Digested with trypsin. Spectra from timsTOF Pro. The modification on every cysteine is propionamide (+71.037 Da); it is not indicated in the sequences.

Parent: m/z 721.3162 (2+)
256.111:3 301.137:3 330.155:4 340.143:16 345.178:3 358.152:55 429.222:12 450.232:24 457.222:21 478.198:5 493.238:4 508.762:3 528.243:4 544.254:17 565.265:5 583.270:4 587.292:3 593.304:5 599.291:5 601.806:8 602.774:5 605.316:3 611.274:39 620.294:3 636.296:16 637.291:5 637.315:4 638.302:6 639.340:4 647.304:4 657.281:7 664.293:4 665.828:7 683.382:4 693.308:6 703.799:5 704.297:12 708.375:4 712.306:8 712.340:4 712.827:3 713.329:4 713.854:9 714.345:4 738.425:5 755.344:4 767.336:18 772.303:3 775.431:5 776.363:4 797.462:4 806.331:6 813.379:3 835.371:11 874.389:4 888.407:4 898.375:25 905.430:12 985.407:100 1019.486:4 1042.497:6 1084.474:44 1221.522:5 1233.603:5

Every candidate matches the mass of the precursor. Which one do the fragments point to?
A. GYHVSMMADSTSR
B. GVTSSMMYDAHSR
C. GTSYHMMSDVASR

Option A, GYHVSMMADSTSR.

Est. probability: 0.99
Explained peaks: {"a3": 330.16, "b3-H2O": 340.14, "b3": 358.15, "a4": 429.22, "y4": 450.23, "b4": 457.22, "b5": 544.25, "y5": 565.27, "y11 2+": 611.27, "y6": 636.30, "b6-H2O": 657.28, "prec-H2O 2+": 712.31, "y7": 767.34, "b7": 806.33, "y8": 898.38, "y9": 985.41, "y10": 1084.47, "y11": 1221.52}